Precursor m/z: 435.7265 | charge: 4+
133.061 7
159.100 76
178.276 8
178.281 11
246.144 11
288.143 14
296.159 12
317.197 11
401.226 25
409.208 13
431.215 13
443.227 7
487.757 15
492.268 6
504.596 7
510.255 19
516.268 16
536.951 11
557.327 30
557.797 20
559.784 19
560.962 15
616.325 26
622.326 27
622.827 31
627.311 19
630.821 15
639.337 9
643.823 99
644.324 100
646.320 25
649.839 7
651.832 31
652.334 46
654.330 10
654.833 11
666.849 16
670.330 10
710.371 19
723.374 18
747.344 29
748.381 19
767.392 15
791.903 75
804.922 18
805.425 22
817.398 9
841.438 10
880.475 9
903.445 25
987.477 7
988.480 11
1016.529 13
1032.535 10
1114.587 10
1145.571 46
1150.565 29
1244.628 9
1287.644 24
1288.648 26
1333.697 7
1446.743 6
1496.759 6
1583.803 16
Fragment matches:
133.061	c1
159.100	z1
246.144	c2
296.159	z2
409.208	c3
431.215	z7++
443.227	z3
487.757	z8++
510.255	c4
516.268	z9++
536.951	z14+++
557.797	c10++
559.784	z10++
616.325	z11++
627.311	z5
649.839	c12++
666.849	z12++
710.371	c6
723.374	c13++
748.381	z13++
767.392	c7
791.903	c14++
804.922	z14++
805.425	z14++ iso1
880.475	c8
1016.529	c9-H
1032.535	z9+H
1114.587	c10
1333.697	z12+H
1496.759	z13+H
Interpretation: DLYTLSGLHPSPFHR
Chance of being right: 99%
Other possibilities: none
Molecular formula: C80H118N22O22
Monoisotopic mass: 1738.8791 Da
Share of listed intensity explained: 41%

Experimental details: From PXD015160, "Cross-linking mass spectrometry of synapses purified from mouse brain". The analysed material came from Mus musculus. Enzymatic digestion was performed using trypsin. Peptides were fragmented with ETD and the spectra were recorded on LTQ Orbitrap.